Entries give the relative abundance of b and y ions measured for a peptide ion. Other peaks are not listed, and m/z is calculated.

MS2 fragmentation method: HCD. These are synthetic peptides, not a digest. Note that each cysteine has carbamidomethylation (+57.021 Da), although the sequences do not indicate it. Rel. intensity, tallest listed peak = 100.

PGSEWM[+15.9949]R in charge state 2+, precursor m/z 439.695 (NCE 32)
155.081 51% b2
175.119 35% y1
242.114 16% b3
322.154 7% y2
371.156 9% b4
508.234 21% y3
637.276 12% y4
724.308 28% y5
781.330 100% y6

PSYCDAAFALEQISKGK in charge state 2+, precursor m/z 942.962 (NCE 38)
147.113 10% y1
185.092 79% b2
204.134 57% y2
332.229 14% y3
348.155 33% b3
419.261 100% y4
508.186 30% b4
532.345 28% y5
623.213 68% b5
660.404 38% y6
765.287 18% b7
789.446 19% y7
902.531 30% y8
912.356 12% b8
973.568 53% y9
1120.636 38% y10
1191.673 37% y11
1262.710 17% y12

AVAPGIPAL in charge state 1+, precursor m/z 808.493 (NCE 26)
171.113 1% b2
242.150 2% b3
300.192 59% y3
339.203 16% b4
396.224 14% b5
413.276 2% y4
509.308 100% b6
567.350 79% y6
606.361 2% b7
638.387 18% y7
677.398 3% b8

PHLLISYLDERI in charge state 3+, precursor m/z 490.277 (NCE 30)
132.102 6% y1
235.119 21% b2
288.203 6% y2
323.182 9% y5 2+
331.205 6% b6 2+
348.203 13% b3
404.714 2% y6 2+
417.246 47% y3
461.287 27% b4
532.273 100% y4
574.371 15% b5
645.357 56% y5
661.403 23% b6
808.420 15% y6
824.466 13% b7
895.452 11% y7

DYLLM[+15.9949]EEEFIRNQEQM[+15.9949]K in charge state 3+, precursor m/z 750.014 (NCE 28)
147.113 5% y1
279.098 85% b2
294.148 5% y2
392.182 50% b3
422.207 2% y3
475.230 6% y7 2+
505.266 7% b4
531.772 3% y8 2+
605.306 6% y9 2+
652.301 4% b5
669.827 8% y10 2+
734.348 17% y11 2+
781.344 1% b6
793.351 2% y6
798.870 44% y12 2+
872.387 100% y13 2+
928.930 96% y14 2+
949.452 2% y7
985.471 43% y15 2+
1062.536 4% y8

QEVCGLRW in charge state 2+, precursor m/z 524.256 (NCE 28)
205.097 9% y1
258.108 24% b2
346.171 28% y5 2+
357.177 13% b3
361.198 23% y2
395.705 21% y6 2+
422.211 18% b7 2+
474.282 8% y3
531.304 81% y4
691.334 100% y5
790.403 66% y6
843.414 3% b7
919.445 10% y7

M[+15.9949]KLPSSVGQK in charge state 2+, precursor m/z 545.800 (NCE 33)
147.113 5% y1
275.171 2% y2
276.138 32% b2
332.193 13% y3
351.693 2% y7 2+
389.222 34% b3
431.261 4% y4
518.293 5% y5
605.325 5% y6
660.339 1% b6
702.378 100% y7
759.407 2% b7
815.462 28% y8
943.557 3% y9

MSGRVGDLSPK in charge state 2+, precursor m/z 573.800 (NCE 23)
147.113 2% y1
244.166 56% y2
331.198 8% y3
432.202 2% b4
444.282 92% y4
464.764 2% y9 2+
500.748 3% b10 2+
508.280 2% y10 2+
531.271 1% b5
559.309 3% y5
616.330 2% y6
703.319 100% b7
715.398 2% y7
816.403 6% b8
903.435 46% b9
1015.553 2% y10

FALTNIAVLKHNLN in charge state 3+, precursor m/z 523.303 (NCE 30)
133.061 20% y1
219.113 71% b2
246.145 8% y2
332.197 8% b3
360.188 4% y3
454.769 8% y8 2+
497.247 18% y4
511.311 4% y9 2+
568.333 24% y10 2+
618.857 63% y11 2+
625.342 18% y5
660.372 4% b6
661.883 6% b12 2+
675.399 100% y12 2+
710.917 45% y13 2+
738.426 25% y6
830.477 4% b8
837.494 33% y7
908.531 43% y8
1021.615 8% y9
1135.658 4% y10

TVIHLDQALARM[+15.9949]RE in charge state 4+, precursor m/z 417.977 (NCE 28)
148.060 1% y1
201.123 11% b2
339.671 2% y5 2+
396.213 3% y6 2+
431.732 6% y7 2+
451.266 2% b4
452.566 100% y11 3+
490.261 56% y12 3+
495.761 16% y8 2+
523.284 20% y13 3+
553.275 21% y9 2+
609.817 64% y10 2+
678.335 21% y5